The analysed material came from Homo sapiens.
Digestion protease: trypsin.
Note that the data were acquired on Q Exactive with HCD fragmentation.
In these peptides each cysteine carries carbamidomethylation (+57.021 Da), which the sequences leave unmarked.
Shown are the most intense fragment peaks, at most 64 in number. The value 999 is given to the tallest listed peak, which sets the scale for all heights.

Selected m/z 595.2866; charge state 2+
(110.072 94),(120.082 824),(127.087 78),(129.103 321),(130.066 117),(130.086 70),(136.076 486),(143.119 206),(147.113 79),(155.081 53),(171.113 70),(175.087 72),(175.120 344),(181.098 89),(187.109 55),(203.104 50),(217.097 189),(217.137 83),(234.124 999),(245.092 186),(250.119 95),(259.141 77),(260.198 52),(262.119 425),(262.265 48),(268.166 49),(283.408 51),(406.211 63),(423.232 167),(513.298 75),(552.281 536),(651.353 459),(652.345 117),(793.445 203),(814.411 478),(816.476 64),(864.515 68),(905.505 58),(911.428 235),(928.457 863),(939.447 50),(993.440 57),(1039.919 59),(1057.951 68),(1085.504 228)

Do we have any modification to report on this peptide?
The answer is no.

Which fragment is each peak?
120.082 [Imm-F], 136.076 [Imm-Y], 175.120 [y1], 234.124 [a2], 245.092 [b2-NH3], 259.141 [y2-NH3], 262.119 [b2], 406.211 [y3-NH3], 423.232 [y3], 552.281 [y4], 651.353 [y5], 814.411 [y6], 911.428 [y7-NH3], 928.457 [y7]

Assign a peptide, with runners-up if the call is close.
NFNYVEFTR [firm, 99%]

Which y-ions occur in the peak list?
y1, y3, y4, y5, y6 and y7.

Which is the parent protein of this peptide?
Myosin regulatory light polypeptide 9 (MYL9, P24844), residues 153 to 161.

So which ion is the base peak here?
Ion a2 is the peak at m/z 234.124: the first 2 residues (NF), charge 1+, minus CO.